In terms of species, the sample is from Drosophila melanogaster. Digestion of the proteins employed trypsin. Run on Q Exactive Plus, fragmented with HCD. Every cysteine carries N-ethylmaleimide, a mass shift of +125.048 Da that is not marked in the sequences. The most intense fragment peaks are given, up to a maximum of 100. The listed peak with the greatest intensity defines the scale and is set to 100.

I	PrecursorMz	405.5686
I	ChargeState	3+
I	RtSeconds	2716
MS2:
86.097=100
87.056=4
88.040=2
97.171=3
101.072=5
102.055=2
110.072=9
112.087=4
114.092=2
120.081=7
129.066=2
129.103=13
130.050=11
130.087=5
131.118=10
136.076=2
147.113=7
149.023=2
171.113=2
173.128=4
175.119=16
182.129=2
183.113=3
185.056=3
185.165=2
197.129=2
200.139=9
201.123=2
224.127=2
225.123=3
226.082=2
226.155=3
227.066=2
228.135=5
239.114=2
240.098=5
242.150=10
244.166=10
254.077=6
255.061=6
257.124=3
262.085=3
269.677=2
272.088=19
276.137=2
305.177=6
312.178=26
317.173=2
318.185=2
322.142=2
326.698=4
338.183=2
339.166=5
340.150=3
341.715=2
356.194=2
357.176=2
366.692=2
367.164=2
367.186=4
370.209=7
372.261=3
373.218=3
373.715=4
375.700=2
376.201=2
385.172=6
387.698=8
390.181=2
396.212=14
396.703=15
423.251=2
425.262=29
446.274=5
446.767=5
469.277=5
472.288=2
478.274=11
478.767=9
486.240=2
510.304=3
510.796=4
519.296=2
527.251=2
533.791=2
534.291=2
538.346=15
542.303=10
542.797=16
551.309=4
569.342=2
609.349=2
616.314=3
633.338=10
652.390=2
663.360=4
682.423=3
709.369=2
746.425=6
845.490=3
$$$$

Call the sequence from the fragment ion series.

From precursor m/z 405.5686 and charge 3+, the neutral mass comes to 1213.684 Da.

Take water plus a proton (19.018) as the start and read the y series from the C-terminus:
y1 147.113: +128.095 = K
y2 244.166: +97.053 = P
y3 372.261: +128.095 = K
y4 519.296: +147.035 = M(+15.99)
y5 633.338: +114.042 = N
y6 746.425: +113.087 = L/I
y7 845.490: +99.065 = V
Mass difference, last y ion to MH+: 369.20 = residues left unassigned

From the N-terminus, the b series, with one proton (1.007) as its origin:
b2 242.150: +241.143 = a gap (could be L/I + Q, in either order)
b3 370.209: +128.059 = Q
b4 469.277: +99.068 = V

That gives <241.143>QVLNM(ox)KPK; these steps do not settle the rest. Each L may be isoleucine.

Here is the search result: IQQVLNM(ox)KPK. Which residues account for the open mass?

The gap of 241.143 is IQ, calculated 241.143.
Peptide mass: 1213.685 Da (calculated).

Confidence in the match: 99%
Peak annotations: {"y1": 147.113, "y2": 244.166, "y3": 372.261, "y4": 519.296, "y5": 633.338, "y5 2+": 317.173, "y6": 746.425, "y6 2+": 373.715, "y7": 845.490, "y7 2+": 423.251, "y9 2+": 551.309, "b2": 242.150, "b3": 370.209, "b4": 469.277, "y1-H2O": 129.103, "y1-NH3": 130.087, "y2-H2O": 226.155, "y5-CH4SO": 569.342, "y5-NH3": 616.314, "y6-CH4SO": 682.423, "y6-CH4SO 2+": 341.715, "y8-NH3 2+": 478.767, "y9-NH3 2+": 542.797, "b2-NH3": 225.123, "int(QQV)": 356.194, "int(NM(ox)K)": 390.181, "imm(L/I)": 86.097, "imm(N)": 87.056, "imm(Q)": 101.072}